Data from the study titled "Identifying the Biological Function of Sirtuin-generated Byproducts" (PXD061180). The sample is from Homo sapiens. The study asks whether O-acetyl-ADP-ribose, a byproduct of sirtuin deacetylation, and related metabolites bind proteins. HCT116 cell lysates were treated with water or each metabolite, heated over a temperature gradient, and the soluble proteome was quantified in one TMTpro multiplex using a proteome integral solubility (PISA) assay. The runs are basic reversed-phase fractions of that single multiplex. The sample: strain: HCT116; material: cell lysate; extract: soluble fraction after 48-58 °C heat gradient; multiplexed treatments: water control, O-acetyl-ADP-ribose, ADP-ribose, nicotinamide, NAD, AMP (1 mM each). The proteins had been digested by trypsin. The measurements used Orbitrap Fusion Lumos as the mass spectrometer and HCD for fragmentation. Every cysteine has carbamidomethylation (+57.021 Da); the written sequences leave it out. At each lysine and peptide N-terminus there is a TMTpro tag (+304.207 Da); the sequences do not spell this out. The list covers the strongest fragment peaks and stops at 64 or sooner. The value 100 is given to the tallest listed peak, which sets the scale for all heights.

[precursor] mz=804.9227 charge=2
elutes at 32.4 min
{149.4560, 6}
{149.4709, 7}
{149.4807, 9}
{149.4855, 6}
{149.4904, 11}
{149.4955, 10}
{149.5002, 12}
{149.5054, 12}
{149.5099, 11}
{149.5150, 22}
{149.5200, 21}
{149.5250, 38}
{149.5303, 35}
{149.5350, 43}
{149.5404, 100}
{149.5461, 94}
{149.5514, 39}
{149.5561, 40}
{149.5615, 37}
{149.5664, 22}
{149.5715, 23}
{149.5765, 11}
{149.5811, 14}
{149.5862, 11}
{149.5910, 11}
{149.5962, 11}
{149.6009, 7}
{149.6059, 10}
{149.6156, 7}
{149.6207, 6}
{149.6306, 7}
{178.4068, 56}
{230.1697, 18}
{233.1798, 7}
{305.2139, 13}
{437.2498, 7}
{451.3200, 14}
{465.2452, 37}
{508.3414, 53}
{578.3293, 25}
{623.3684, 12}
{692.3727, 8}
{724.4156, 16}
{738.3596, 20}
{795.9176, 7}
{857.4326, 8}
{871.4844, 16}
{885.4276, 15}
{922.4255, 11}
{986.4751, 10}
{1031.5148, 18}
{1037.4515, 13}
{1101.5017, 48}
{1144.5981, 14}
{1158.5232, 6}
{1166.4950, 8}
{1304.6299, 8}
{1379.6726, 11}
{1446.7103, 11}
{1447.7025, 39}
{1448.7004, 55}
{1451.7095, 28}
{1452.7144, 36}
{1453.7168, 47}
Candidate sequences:
1) CICAEGYK [medium, 70%]
2) CICAEYGK [very low, 20%]
Two adjacent residues could be the other way round.
Peak labels under the best match: y1 +K = 451.3200 | y5 = 871.4844 | y6 +C = 1031.5148 | y7 +I = 1144.5981 | b1 +C = 465.2452 | b2 +I = 578.3293 | b3 +C = 738.3596 | b7 = 1158.5232 | a1 = 437.2498 | precursor-18^2 = 795.9176 | whole tag = 305.2139